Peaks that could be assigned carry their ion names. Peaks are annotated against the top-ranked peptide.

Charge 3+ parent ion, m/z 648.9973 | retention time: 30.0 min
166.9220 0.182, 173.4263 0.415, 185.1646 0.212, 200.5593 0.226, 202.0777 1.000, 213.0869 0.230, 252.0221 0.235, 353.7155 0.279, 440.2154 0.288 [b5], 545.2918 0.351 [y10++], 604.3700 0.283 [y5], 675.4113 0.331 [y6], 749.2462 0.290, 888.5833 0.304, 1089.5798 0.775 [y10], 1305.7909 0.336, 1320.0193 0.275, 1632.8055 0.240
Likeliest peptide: PGLGDVSETPDTTATVEKK, probability 0.60; or anything else, probability 0.40
Observed mass: 1943.970 Da

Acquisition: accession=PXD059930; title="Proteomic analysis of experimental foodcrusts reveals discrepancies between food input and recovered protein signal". The peptides result from digestion with trypsin. The fragmentation method was HCD, and the measurements were made on Orbitrap Fusion.